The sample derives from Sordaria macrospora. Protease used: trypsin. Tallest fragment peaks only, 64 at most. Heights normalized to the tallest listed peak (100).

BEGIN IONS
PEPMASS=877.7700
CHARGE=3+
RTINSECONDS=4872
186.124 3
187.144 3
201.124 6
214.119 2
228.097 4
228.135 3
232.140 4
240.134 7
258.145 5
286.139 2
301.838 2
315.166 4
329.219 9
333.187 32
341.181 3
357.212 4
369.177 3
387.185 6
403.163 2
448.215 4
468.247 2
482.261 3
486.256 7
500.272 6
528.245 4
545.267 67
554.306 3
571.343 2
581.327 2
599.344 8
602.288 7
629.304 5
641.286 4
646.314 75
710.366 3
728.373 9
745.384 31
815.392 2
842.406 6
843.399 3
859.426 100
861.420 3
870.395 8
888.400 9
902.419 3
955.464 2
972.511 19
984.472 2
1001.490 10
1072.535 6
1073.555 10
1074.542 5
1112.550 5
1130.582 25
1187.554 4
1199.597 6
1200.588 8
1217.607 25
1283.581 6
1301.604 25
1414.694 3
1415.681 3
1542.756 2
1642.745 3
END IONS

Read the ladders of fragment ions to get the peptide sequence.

The precursor at m/z 877.7700 with charge 3+ has a neutral mass of 2630.288 Da.

y series, C-terminal residue first, counted from water plus a proton (19.018):
y2 232.140: +213.122 = tentatively G + R, or N + V, order unknown
y3 333.187: +101.047 = T
y4 448.215: +115.028 = tentatively D
y5 545.267: +97.052 = P
y6 646.314: +101.047 = T
y7 745.384: +99.070 = V
y8 859.426: +114.042 = N
y9 972.511: +113.085 = L/I
y10 1073.555: +101.044 = T
y11 1130.582: +57.027 = G
y12 1217.607: +87.025 = S
Delta (MH+ - last y): 1413.69 = a stretch of undetermined residues

b fragments, read from the N-terminus, starting with one proton (1.007):
b2 201.124: +200.117 = tentatively L/I + S, or T + V, order unknown
b3 258.145: +57.021 = G
b4 357.212: +99.067 = V
b5 486.256: +129.044 = E
b6 599.344: +113.088 = L/I
b7 728.373: +129.029 = E
b8 888.400: +160.027 = C(+57.02)
b9 1001.490: +113.090 = L/I
b10 1072.535: +71.045 = A
b11 1187.554: +115.019 = D
b 1301.604: +114.050 = tentatively N, or G + G
b 1414.694: +113.090 = L/I

So far the sequence reads <gap 200.117>GVELEC(+57.02)LAD<gap 114.050>LSGTLNVTP<gap 115.028>T<gap 213.122>, with masses in place of the unread parts. Each L may be isoleucine.

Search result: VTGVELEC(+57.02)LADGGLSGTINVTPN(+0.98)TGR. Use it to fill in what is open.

The gap of 200.117 is VT, calculated 200.116.
The gap of 114.050 is GG, calculated 114.043.
The gap of 115.028 is N(+0.98), calculated 115.027.
The gap of 213.122 is GR, calculated 213.123.
Calculated mass 2630.286 Da; observed 2630.288 Da.

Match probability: 99%
Peak assignments:
int NV-CO: 186.12
b(2): 201.12
int NV: 214.12
int IN: 228.14
y(2): 232.14
b(3)-H2O: 240.13
b(3): 258.15
int GVE: 286.14
int NVT: 315.17
a(4): 329.22
y(3): 333.19
b(4): 357.21
int TGVE: 387.19
int LEC(+57.02): 403.16
y(4): 448.22
b(5)-H2O: 468.25
b(5): 486.26
y(5)-NH3: 528.25
y(5): 545.27
a(6): 571.34
b(6)-H2O: 581.33
b(6): 599.34
y(6): 646.31
b(7)-H2O: 710.37
b(7): 728.37
y(7): 745.38
y(8)-NH3: 842.41
y(8): 859.43
b(8)-H2O: 870.40
b(8): 888.40
y(9): 972.51
b(9): 1001.49
b(10): 1072.54
y(10): 1073.56
y(11): 1130.58
b(11): 1187.55
y(12)-H2O: 1199.60
y(12)-NH3: 1200.59
y(12): 1217.61
b(13)-H2O: 1283.58
b(13): 1301.60
b(14): 1414.69
y(16)-NH3: 1542.76